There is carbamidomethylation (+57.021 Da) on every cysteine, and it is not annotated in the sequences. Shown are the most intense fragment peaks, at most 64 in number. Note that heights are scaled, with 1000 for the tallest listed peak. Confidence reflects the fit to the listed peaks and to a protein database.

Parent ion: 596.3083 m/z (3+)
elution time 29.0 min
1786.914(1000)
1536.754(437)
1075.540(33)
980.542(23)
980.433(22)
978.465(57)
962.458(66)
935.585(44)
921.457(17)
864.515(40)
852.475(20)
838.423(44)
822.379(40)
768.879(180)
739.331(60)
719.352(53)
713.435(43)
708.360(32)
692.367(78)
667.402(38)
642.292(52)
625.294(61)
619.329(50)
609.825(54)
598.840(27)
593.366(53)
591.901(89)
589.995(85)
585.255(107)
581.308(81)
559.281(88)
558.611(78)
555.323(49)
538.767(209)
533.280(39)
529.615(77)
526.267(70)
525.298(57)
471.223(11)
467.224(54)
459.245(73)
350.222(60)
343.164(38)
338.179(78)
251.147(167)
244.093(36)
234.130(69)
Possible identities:
1) IHVVENLDKNSAEYR - 99%
Modified residues: none; Elemental formula: C77H123N23O26; Theoretical neutral mass: 1785.9010 Da; Explained intensity: 31%; Bond coverage: 8 of 14; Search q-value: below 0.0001; Neutral mass: 1785.903 Da; Order not shown by the fragments: V4-N6, L7-K9, S11-A12, Y14-R15
Annotated peaks:
* 251.147 = b2
* 338.179 = y2
* 350.222 = b3
* 467.224 = y3
* 558.611 = y14³⁺
* 625.294 = y5
* 692.367 = b6
* 719.352 = y12²⁺
* 739.331 = y6
* 768.879 = y13²⁺
* 1536.754 = y13

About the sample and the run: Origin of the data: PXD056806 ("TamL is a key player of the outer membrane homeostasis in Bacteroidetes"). Sample from Flavobacterium johnsoniae. Recorded for this sample: medium: CYE medium. The proteins underwent trypsin digestion. Run on timsTOF Pro.